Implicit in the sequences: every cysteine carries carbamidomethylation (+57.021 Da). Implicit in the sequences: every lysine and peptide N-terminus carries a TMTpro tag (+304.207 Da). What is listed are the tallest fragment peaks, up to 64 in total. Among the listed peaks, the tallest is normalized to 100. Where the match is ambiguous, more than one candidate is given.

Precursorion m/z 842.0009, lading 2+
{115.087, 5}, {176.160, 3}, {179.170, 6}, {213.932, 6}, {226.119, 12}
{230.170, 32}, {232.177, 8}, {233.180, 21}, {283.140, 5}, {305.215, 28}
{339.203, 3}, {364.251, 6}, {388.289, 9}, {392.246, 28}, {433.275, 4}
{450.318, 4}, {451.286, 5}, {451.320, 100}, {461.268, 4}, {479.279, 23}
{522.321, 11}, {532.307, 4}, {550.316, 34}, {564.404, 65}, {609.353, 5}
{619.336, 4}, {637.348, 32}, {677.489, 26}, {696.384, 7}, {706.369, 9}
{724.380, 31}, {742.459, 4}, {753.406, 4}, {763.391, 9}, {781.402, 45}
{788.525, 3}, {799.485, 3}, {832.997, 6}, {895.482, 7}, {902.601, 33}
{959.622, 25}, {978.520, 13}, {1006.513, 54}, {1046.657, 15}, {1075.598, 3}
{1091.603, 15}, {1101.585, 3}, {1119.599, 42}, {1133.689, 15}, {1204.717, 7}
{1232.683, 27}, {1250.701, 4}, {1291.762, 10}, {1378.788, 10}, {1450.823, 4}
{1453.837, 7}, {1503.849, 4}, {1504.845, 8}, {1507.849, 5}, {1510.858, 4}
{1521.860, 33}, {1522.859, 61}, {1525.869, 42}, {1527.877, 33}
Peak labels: y1 = 451.32, y2 = 564.40, y3 = 677.49, y5 = 902.60, y6 = 959.62, y7 = 1046.66, y8 = 1133.69, y9 = 1204.72, y10 = 1291.76, b1 = 392.25, b2 = 479.28, b3 = 550.32, b4 = 637.35, b5 = 724.38, b6 = 781.40, b8 = 1006.51, b9 = 1119.60, b10 = 1232.68, y4-NH3 = 788.53, b2-H2O = 461.27, b3-H2O = 532.31, b4-H2O = 619.34, b5-H2O = 706.37, b6-H2O = 763.39, b9-H2O = 1101.59, a1 = 364.25, a2 = 451.29, a3 = 522.32, a4 = 609.35, a5 = 696.38, a6 = 753.41, a8 = 978.52, a9 = 1091.60, prec-H2O 2+ = 833.00, internal-PQ = 226.12, internal-GPQ = 283.14, internal-PQI = 339.20, tag ion = 305.22
Proposed sequence: SSASSGPQILK (prob. 0.99)
Modified residues: only the fixed ones; Molecular formula: C61[13C]14H129N15[15N]4O23; Precursor error: +0.8 ppm; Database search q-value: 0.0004; Protein match: Integrin alpha-5 (ITGA5, P08648); Protein's organism: Homo sapiens; Precursor neutral mass: 1681.987 Da

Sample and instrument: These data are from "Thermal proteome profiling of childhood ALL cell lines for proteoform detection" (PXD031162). Biological source: Homo sapiens. Cells heated 3 min at 8 temperatures (41–63 °C), freeze-thaw lysis, soluble fraction digested with Lys-C/trypsin, TMTpro 16-plex labeled (two cell lines per set), HiRIEF fractionation (pI 3-10), nanoLC C18 on Q Exactive HF, DDA top5 HCD. Conditions of this sample: material: cells; health: childhood B cell precursor acute lymphoblastic leukemia; extract: soluble protein after heat treatment; fraction: 56. The protein sample was treated with trypsin for digestion. These are HCD spectra acquired on Q Exactive HF.